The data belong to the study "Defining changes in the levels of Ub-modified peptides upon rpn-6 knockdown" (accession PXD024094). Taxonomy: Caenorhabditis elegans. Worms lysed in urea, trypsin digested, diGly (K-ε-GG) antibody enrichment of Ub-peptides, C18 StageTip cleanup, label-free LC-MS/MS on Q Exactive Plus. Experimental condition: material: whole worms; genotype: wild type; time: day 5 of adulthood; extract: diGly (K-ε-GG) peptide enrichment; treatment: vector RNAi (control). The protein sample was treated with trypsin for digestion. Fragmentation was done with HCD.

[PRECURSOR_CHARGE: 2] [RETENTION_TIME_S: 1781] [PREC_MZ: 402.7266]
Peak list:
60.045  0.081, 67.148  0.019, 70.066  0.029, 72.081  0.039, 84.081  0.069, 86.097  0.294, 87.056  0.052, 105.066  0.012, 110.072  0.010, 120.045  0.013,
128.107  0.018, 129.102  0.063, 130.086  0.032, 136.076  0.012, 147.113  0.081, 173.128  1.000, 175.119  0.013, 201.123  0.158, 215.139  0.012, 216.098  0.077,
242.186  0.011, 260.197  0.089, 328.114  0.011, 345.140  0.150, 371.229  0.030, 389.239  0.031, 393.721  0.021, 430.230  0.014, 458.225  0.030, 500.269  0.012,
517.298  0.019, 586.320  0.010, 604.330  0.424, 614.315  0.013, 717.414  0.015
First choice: SLSQEIK
Estimated probability: 75%
Also possible: SISGAEIK (20%)
Different peptides fit this precursor.
Annotation (top candidate): a1 = 60.045 | imm K-NH3 = 84.081 | imm L/I = 86.097 | y1-H2O = 129.102 | y1-NH3 = 130.086 | y1 = 147.113 | a2 = 173.128 | b2 = 201.123 | internal SQ = 216.098 | y2-H2O = 242.186 | y2 = 260.197 | internal SQE = 345.140 | y3-H2O = 371.229 | y3 = 389.239 | p-H2O++ = 393.721 | internal LSQE = 458.225 | y4-NH3 = 500.269 | y4 = 517.298 | y5-H2O = 586.320 | y5 = 604.330 | y6 = 717.414